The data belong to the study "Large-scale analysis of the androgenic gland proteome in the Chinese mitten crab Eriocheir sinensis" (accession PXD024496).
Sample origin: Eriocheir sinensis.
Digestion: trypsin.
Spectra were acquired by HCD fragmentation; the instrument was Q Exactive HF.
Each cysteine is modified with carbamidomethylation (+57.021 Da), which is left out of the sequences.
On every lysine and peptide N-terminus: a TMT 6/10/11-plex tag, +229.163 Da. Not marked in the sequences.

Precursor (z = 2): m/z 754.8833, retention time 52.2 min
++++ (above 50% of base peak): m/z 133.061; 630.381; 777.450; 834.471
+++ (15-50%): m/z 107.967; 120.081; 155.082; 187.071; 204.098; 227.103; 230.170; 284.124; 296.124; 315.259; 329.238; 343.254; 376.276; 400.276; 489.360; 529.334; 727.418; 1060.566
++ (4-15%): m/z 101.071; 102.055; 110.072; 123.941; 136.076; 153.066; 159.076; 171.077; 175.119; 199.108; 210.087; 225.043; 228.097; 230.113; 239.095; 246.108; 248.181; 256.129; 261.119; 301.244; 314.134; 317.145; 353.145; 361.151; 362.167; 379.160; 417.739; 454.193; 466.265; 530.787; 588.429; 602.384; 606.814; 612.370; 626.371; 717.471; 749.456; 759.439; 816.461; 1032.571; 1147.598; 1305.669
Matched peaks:
- 834.471: b(5)
- 133.061: y(1)
- 777.450: b(4)
- 630.381: b(3)
- 343.254: b(1)
- 230.170: intact tag
- 227.103: internal PE
- 1060.566: b(7)
- 120.081: F immonium
- 529.334: b(2)
- 284.124: internal GPE
- 204.098: y(2)
- 155.082: internal GP
- 187.071: y(2)-NH3
- 315.259: a(1)
- 296.124: internal PES-H2O
- 159.076: internal TG
- 759.439: b(4)-H2O
- 228.097: internal STG-H2O
- 230.113: internal TGA
- 612.370: b(3)-H2O
- 199.108: internal PE-CO
- 1032.571: a(7)
- 314.134: internal PES
- 261.119: y(3)
- 749.456: a(4)
- 1147.598: b(8)
- 362.167: y(4)
- 317.145: internal STGA
- 816.461: b(5)-H2O
- 246.108: internal STG
- 102.055: E immonium
- 1305.669: b(10)
- 602.384: a(3)
What it could be:
* IWTFGPESTGAN	0.99
Mods: only the fixed ones; Elemental formula: C66[13C]4H102N15[15N]O21; Precursor mass error: +0.7 ppm; Cleavages seen: 10 of 11; Protein: Elongation factor 2 (EF2, I0CF14); Position in protein: 635-646; Observed mass: 1507.752 Da; Cleavage: one end was not made by the enzyme